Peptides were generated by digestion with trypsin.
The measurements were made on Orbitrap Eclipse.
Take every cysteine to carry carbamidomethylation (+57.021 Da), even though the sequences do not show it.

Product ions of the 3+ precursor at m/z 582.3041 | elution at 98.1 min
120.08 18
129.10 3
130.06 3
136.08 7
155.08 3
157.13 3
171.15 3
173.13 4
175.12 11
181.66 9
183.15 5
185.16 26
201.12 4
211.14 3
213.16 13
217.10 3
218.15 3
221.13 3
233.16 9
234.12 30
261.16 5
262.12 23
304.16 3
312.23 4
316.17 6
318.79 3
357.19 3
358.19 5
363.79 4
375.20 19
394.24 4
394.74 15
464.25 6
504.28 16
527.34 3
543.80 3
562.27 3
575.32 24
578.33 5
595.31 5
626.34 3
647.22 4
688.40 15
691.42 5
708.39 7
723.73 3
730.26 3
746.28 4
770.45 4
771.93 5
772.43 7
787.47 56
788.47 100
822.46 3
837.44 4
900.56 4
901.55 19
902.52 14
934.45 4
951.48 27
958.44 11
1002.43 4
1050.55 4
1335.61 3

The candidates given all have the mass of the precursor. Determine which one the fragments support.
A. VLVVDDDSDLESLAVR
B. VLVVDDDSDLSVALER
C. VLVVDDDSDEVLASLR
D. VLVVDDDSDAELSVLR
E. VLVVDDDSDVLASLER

Option E: VLVVDDDSDVLASLER. The b and y ion matches total 6 for A, 7 for B, 6 for C, 6 for D and 10 for E.

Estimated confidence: high
Peak annotations:
175.12  y1
185.16  a2
213.16  b2
304.16  y2
312.23  b3
394.24  y7++
504.28  y4
575.32  y5
688.40  y6
770.45  y7-NH3
787.47  y7
958.44  b9